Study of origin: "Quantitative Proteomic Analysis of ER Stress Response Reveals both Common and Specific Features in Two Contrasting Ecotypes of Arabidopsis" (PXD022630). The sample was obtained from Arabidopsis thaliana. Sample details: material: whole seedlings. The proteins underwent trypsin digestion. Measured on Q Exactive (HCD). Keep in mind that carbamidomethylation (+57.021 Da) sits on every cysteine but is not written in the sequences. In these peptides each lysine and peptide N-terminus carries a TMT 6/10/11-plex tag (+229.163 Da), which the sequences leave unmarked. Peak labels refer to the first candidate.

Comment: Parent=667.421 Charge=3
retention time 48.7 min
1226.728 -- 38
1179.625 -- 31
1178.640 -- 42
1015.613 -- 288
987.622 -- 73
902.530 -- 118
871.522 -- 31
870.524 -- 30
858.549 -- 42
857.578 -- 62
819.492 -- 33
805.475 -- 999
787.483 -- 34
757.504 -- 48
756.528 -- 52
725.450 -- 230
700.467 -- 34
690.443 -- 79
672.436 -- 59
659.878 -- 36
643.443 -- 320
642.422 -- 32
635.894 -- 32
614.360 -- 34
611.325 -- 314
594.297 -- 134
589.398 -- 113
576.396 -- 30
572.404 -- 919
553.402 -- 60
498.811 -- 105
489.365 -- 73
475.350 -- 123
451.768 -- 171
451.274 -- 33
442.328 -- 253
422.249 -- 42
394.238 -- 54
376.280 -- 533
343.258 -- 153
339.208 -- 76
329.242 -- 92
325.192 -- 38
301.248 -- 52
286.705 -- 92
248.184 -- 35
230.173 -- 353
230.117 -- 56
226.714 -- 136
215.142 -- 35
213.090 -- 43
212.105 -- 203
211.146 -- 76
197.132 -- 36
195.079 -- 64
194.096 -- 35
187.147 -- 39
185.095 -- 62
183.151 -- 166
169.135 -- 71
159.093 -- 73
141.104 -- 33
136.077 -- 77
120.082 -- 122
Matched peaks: y1 +K = 376.280 | y2 +V = 475.350 | y3 +P = 572.404 | y3²⁺ = 286.705 | y4 +A = 643.443 | y5 +L = 756.528 | y6 +T = 857.578 | b1 +L = 343.258 | b2 +V = 442.328 | b3 +F = 589.398 | b4 +T = 690.443 | b5 +D = 805.475 | b6 +P = 902.530 | b7 +I = 1015.613 | b4-H2O = 672.436 | a7 = 987.622 | int(PV-CO) = 169.135 | int(PI-CO) = 183.151 | int(DP-CO) = 185.095 | int(TL-CO) = 187.147 | int(PV) = 197.132 | int(PI) = 211.146 | int(QT-H2O) = 212.105 | int(DP) = 213.090 | int(TL) = 215.142 | int(QT) = 230.117 | int(PIQ) = 339.208 | immonium F = 120.082 | tag ion = 230.173
Proposed sequence: LVFTDPIQTLAPVK
Posterior probability: 0.99
Modifications: only the fixed ones | Molecular formula: C89[13C]8H160N18[15N]2O24 | Theoretical neutral mass: 1999.2123 Da | Intensity explained: 70% | Order taken from the database: none